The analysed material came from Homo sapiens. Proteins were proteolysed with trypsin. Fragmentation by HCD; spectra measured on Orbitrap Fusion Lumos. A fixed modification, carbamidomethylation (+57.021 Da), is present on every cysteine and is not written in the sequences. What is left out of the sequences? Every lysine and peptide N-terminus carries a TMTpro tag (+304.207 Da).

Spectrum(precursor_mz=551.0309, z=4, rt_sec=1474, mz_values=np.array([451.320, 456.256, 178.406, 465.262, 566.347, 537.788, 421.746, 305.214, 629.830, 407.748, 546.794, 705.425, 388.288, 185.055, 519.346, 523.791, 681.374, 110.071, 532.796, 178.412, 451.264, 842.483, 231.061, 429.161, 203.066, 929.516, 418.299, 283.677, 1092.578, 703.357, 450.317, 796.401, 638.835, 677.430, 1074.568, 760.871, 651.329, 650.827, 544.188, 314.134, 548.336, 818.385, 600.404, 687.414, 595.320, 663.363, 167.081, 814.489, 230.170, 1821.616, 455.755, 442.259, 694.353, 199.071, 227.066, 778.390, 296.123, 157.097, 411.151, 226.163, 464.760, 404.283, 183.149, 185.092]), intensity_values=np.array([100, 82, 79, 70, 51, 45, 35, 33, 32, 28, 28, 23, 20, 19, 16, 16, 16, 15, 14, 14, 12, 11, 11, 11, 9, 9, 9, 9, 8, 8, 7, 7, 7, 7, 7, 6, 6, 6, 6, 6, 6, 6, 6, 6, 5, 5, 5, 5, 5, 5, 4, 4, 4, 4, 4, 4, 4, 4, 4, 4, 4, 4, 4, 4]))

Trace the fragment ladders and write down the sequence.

Neutral mass 2200.094 Da (precursor m/z 551.0309, 4+).

Beginning at water plus a proton (19.018), read the y ions from the C-terminus:
y1 451.320: +432.302 = K(+304.21)
y2 566.347: +115.027 = D
y3 681.374: +115.027 = D
y4 796.401: +115.027 = D
From the final y ion to the full peptide (MH+): 1404.70 = residues left unassigned

From the N-terminus, the b series, with one proton (1.007) as its origin:
b1 418.299: +417.292 = L/I with the terminal +304.21
b2 519.346: +101.047 = T
b3 705.425: +186.079 = W
b4 842.483: +137.058 = H
b5 929.516: +87.033 = S
b6 1092.578: +163.062 = Y

Across the two ladders, b 1092.578 to the complement of y 796.401: 313.13 = residues left unassigned

Result: LTWHSY<gap 313.13>DDDK, incomplete where a mass is shown. L = Leu or Ile.

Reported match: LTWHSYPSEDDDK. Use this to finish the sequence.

PSE weighs 313.127, for the gap of 313.13.
The peptide's calculated mass is 2200.093 Da.

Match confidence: confident, 99%
Assigned peaks:
immonium H: 110.071
internal-PS-CO: 157.097
internal-PS-H2O: 167.081
internal-PS: 185.092
internal-DD-CO: 203.066
y1++: 226.163
internal-DD: 231.061
y2++: 283.677
internal-PSE-H2O: 296.123
cleaved tag: 305.214
internal-PSE: 314.134
b1+: 418.299
b4++: 421.746
internal-PSED: 429.161
y1+: 451.320
b5-H2O++: 456.256
b5++: 465.262
b2+: 519.346
b6-H2O++: 537.788
internal-PSEDD: 544.188
b6++: 546.794
y2-H2O+: 548.336
y2+: 566.347
b7++: 595.320
b8-H2O++: 629.830
b8++: 638.835
y3-H2O+: 663.363
a3+: 677.430
y3+: 681.374
b3-H2O+: 687.414
b9-H2O++: 694.353
b9++: 703.357
b3+: 705.425
b10++: 760.871
y4-H2O+: 778.390
y4+: 796.401
a4+: 814.489
b11++: 818.385
b4+: 842.483
b5+: 929.516
b6-H2O+: 1074.568
b6+: 1092.578